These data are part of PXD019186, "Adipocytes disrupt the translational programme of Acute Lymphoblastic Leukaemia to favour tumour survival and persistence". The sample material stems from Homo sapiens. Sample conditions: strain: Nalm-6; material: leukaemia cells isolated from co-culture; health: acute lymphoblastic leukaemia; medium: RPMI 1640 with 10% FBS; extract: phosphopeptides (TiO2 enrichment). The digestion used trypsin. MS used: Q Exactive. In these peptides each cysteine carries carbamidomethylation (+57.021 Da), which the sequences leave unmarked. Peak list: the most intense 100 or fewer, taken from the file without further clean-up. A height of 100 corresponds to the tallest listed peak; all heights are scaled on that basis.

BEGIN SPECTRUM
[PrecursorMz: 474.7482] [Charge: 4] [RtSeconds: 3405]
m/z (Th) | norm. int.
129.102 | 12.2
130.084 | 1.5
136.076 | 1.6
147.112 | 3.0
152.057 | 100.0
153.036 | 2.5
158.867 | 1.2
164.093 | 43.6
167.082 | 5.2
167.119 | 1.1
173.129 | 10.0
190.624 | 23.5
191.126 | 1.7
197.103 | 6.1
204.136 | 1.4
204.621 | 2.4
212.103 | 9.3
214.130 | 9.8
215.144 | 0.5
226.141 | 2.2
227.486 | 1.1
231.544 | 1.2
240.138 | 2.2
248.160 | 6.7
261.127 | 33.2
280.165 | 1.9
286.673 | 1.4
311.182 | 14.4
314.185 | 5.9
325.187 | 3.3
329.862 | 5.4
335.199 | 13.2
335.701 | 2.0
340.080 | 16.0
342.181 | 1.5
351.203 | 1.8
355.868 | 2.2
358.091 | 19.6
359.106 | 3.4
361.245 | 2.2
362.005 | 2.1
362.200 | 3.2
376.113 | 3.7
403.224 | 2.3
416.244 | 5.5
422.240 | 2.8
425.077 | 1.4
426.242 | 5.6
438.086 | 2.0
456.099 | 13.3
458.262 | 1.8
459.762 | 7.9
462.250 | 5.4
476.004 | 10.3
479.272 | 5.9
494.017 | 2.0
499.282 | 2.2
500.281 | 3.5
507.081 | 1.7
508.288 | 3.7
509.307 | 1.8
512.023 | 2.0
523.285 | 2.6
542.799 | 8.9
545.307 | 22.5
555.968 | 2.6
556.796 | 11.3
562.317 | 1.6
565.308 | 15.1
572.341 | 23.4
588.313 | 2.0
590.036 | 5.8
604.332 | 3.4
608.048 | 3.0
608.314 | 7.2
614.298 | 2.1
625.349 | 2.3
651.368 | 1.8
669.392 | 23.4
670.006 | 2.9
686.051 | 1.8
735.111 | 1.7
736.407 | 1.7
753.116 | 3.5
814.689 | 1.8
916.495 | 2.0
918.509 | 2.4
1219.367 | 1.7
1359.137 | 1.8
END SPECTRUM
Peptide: GRPPAEKLS(+79.97)PNPPNLTK - 99%
Modifications: phosphorylation on S9 | Formula: C80H135N24O27P | Theoretical neutral mass: 1894.9666 Da | Explained intensity: 30% | Bonds covered: 11 of 16 | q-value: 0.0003 | Protein: SWI/SNF-related matrix-associated actin-dependent regulator of chromatin subfamily A member 4 (SMARCA4, P51532) | Species: Homo sapiens
Assignments:
129.102,y1-18
130.084,y1-17
147.112,y1
197.103,b2-17
204.621,b4^2+
214.130,b2
240.138,b5^2+
248.160,y2
286.673,y5^2+
311.182,b3
325.187,internal PNL
335.199,y6^2+
335.701,y6^2+ isotope
361.245,y3
416.244,b8-18^2+
422.240,internal PPNL
458.262,y4-17
459.762,b9-98^2+
462.250,b5-17
479.272,b5
508.288,b10-98^2+
523.285,internal PPAEK
565.308,b11-98^2+
572.341,y5
608.314,b6
614.298,b11^2+
669.392,y6
736.407,b7
918.509,b9-98